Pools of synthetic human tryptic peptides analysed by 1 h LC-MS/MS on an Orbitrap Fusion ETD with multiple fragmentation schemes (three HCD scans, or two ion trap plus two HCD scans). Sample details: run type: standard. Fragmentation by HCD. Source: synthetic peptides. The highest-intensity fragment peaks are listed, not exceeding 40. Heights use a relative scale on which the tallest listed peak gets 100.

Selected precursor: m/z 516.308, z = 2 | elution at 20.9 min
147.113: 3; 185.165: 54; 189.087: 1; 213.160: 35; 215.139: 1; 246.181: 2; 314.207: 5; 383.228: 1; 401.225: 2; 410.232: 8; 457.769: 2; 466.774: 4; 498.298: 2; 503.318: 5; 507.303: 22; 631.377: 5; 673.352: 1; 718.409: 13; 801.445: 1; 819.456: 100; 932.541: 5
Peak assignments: 147.113 y1 +K | 246.181 y2 +V | 503.318 y5 +GTV | 631.377 y6 +Q | 718.409 y7 +S | 819.456 y8 +T | 410.232 y8^2 | 932.541 y9 +I | 466.774 y9^2 | 213.160 b2 +VI | 314.207 b3 +T | 801.445 y8-18 | 401.225 y8-18^2 | 457.769 y9-18^2 | 383.228 b4-18 | 185.165 a2 | 507.303 parent-18^2 | 189.087 int. TS | 215.139 int. IT
Best candidate: VITSQGTVVK, probability 0.99
Mods: none
Chemical formula: C45H82N12O15
Monoisotopic mass: 1030.6023 Da
Share of listed intensity explained: 99%
Residues the ladder does not order: G6-V8